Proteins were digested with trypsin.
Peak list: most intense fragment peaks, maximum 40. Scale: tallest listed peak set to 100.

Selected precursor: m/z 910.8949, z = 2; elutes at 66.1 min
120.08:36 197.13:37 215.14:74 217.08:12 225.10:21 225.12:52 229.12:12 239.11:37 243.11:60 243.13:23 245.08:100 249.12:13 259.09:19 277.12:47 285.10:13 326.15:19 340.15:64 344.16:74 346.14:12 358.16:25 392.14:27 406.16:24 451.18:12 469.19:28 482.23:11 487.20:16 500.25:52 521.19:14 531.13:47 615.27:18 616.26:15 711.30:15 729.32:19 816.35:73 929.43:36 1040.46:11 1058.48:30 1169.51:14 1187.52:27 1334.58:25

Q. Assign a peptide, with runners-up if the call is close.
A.
  ELDEFEELSNDGVTHS - 99%

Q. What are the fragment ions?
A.
120.08: Imm-F
215.14: a2
217.08: internal DE-CO
225.10: y2-H2O
225.12: b2-H2O
229.12: internal LD
239.11: internal TH
243.11: y2
243.13: b2
245.08: internal DE
249.12: internal EF-CO
259.09: internal EE
277.12: internal EF
326.15: y3-H2O
340.15: b3-H2O
344.16: y3
358.16: b3
392.14: internal DEF
406.16: internal EFE
469.19: b4-H2O
482.23: y5-H2O
487.20: b4
500.25: y5
521.19: internal DEFE
615.27: y6
616.26: b5-H2O
711.30: y7-H2O
729.32: y7
816.35: y8
929.43: y9
1040.46: y10-H2O
1058.48: y10
1169.51: y11-H2O
1187.52: y11
1334.58: y12

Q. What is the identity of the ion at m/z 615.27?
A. m/z 615.27 is assigned as y6, that is, the last 6 residues (DGVTHS), charge 1+.

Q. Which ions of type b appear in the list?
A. b2, b3 and b4.

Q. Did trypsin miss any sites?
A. No.

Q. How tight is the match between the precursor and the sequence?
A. The m/z calculates to 910.8947, so the error is +0.2 ppm.